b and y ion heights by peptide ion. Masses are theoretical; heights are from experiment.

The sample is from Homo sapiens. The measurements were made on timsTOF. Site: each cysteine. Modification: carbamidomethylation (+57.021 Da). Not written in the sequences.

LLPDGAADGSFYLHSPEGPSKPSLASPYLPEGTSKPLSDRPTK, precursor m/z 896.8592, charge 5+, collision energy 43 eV
(457.259 52.5) [y8++]
(501.314 23.0) [y4]
(615.346 64.0) [y11++]
(643.857 36.0) [y12++]
(703.373 41.0) [y6]
(756.904 32.4) [y14++]
(813.446 43.2) [y15++]
(816.457 47.5) [y7]
(894.978 38.8) [y16++]
(897.431 91.4) [b10]
(913.510 66.9) [y8]
(943.505 33.1) [y17++]
(1022.539 100.0) [y19++]
(1041.605 37.4) [y9]
(1122.597 66.2) [y21++]
(1171.124 56.1) [y22++]
(1468.772 20.1) [y28++]
(1512.802 59.0) [y14]
(1625.886 29.5) [y15]

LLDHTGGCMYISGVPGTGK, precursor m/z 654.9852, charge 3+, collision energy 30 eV
(362.203 70.8) [y4]
(459.256 92.2) [y5]
(574.747 66.0) [b10++]
(615.346 61.2) [y7]
(631.289 100.0) [b11++]
(694.352 24.3) [b7]
(702.378 72.8) [y8]
(703.316 80.6) [b13++]
(815.462 70.8) [y9]
(854.383 65.0) [b8]
(880.411 49.5) [b17++]
(908.921 34.0) [b18++]
(978.525 26.2) [y10]
(985.423 89.3) [b9]
(1148.486 64.1) [b10]

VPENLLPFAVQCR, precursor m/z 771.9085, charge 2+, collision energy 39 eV
(326.171 60.5) [b3]
(440.214 34.2) [b4]
(463.208 81.6) [y3]
(553.298 100.0) [b5]
(562.277 99.5) [y4]
(633.314 73.1) [y5]
(666.382 81.1) [b6]
(763.435 24.7) [b7]
(780.382 25.3) [y6]
(877.435 95.8) [y7]
(981.540 4.7) [b9]
(990.519 75.2) [y8]
(1103.603 37.9) [y9]
(1217.646 24.2) [y10]
(1346.688 12.6) [y11]

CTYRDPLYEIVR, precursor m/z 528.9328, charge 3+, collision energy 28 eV
(340.192 76.6) [y5++]
(348.642 54.4) [b5++]
(387.271 60.1) [y3]
(397.169 44.9) [b6++]
(453.711 77.8) [b7++]
(516.314 69.6) [y4]
(535.242 52.5) [b8++]
(581.250 31.6) [b4]
(656.306 54.4) [b10++]
(662.356 100.0) [y10++]
(679.377 68.4) [y5]
(696.277 64.6) [b5]
(712.880 12.0) [y11++]
(792.461 28.5) [y6]
(793.330 60.1) [b6]
(889.514 58.3) [y7]
(906.414 58.8) [b7]
(1004.541 22.2) [y8]

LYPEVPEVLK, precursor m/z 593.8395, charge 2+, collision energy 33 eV
(260.197 16.6) [y2]
(359.265 38.5) [y3]
(585.361 100.0) [y5]
(684.429 41.2) [y6]
(813.472 58.3) [y7]
(910.524 58.3) [y8]

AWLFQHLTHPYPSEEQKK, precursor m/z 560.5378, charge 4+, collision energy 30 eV
(258.124 36.9) [b2]
(423.222 11.2) [y7++]
(499.266 57.3) [b8++]
(504.753 43.2) [y8++]
(532.309 10.8) [y4]
(553.280 66.8) [y9++]
(616.322 31.5) [b10++]
(661.352 52.3) [y5]
(672.333 21.6) [y11++]
(728.875 34.4) [y12++]
(748.384 34.0) [y6]
(783.394 16.6) [b6]
(797.405 40.3) [y13++]
(845.436 100.0) [y7]
(854.418 50.6) [b14++]
(861.434 23.2) [y14++]
(934.968 29.1) [y15++]
(997.525 10.4) [b8]
(1008.500 14.1) [y8]
(1105.552 3.7) [y9]

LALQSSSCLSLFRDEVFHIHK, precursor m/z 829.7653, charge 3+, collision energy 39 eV
(298.213 35.1) [b3]
(397.256 18.7) [y3]
(513.303 23.8) [b5]
(534.315 33.6) [y4]
(590.815 37.4) [y9++]
(664.349 40.2) [y10++]
(764.407 28.0) [y12++]
(780.452 22.4) [y6]
(900.964 33.2) [y14++]
(944.480 55.6) [y15++]
(960.482 27.6) [b9]
(987.996 39.3) [y16++]
(1031.512 100.0) [y17++]
(1047.514 25.7) [b10]
(1095.542 73.8) [y18++]
(1102.562 29.4) [b19++]
(1152.084 22.0) [y19++]
(1187.602 9.3) [y20++]

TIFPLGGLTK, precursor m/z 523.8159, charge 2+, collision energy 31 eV
(418.266 46.9) [y4]
(475.287 41.6) [y5]
(588.372 7.4) [y6]
(685.424 100.0) [y7]
(686.387 12.6) [b7]
(832.493 14.2) [y8]
(945.577 15.3) [y9]

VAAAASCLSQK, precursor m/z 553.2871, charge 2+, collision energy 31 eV
(242.150 61.0) [b3]
(362.203 81.6) [y3]
(631.287 48.5) [b7]
(635.318 28.7) [y5]
(722.350 64.7) [y6]
(793.387 100.0) [y7]
(864.424 30.2) [y8]
(935.461 64.7) [y9]
(1006.499 39.7) [y10]